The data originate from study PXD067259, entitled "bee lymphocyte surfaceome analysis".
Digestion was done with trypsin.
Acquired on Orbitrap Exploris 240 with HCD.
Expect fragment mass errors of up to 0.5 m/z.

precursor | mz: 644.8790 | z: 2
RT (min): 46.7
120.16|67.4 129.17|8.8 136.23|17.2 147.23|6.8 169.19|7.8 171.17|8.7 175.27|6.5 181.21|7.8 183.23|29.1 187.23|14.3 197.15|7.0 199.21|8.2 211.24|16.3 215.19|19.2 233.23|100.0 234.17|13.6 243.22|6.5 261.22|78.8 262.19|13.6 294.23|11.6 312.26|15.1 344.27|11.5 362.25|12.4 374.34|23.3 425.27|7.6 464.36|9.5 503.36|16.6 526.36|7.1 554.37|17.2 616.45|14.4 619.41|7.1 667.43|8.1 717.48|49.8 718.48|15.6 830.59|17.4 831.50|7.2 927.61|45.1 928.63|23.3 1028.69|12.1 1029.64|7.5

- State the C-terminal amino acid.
  K, lysine.

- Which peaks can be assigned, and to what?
  147.23 y1 | 374.34 y4 | 503.36 y5 | 616.45 y6 | 717.48 y7 | 830.59 y8 | 927.61 y9 | 464.36 y9 2+ | 362.25 b3 | 129.17 y1-H2O | 187.23 y2-NH3 | 344.27 b3-H2O | 554.37 b5-H2O | 233.23 a2 | 261.22 y3 or b2 | 1028.69 y10 or b9 | 718.48 y7 M+1 | 831.50 y8 M+1 | 928.63 y9 M+1

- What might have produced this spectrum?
  FLTPITLELGGK, probability 99%